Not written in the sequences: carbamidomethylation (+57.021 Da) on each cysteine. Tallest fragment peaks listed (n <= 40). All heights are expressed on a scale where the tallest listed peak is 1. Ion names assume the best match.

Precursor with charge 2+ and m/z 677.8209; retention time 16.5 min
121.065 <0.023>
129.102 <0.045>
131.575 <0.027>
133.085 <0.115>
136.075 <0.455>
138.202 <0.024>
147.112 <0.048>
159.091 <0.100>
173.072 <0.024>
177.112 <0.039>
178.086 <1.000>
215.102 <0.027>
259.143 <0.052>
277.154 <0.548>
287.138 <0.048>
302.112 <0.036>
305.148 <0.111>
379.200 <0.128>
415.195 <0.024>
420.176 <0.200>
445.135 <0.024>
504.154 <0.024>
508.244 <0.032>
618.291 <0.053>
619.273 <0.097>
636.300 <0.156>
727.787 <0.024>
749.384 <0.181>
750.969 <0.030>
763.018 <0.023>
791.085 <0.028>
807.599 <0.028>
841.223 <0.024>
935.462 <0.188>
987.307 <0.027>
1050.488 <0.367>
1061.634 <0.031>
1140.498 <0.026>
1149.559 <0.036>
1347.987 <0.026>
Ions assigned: 147.112 = y1 | 379.200 = y3 | 508.244 = y4 | 636.300 = y5 | 749.384 = y6 | 935.462 = y7 | 1050.488 = y8 | 1149.559 = y9 | 305.148 = b2 | 420.176 = b3 | 129.102 = y1-18 | 618.291 = y5-18 | 619.273 = y5-17 | 287.138 = b2-18 | 178.086 = a1 | 277.154 = a2 | 215.102 = int. VD | 302.112 = int. DW | 415.195 = int. DWI | 136.075 = imm(Y) | 159.091 = imm(W)
Assignment: [Acetyl]-YVDWIQETMK
Certainty: 99%
Alternative assignments: none in contention
Modified residues: acetylation on the N-terminus | Elemental formula: C62H91N13O19S | Theoretical neutral mass: 1353.6275 Da | Precursor mass error: -0.2 ppm | Intensity explained: 86% | Bond coverage: 8 of 9 | Protein: Kallikrein-11 (KLK11, Q9UBX7) | Residues: 271-280

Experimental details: The biological material was derived from Homo sapiens. Digestion of the proteins employed trypsin. Spectra were acquired by HCD fragmentation.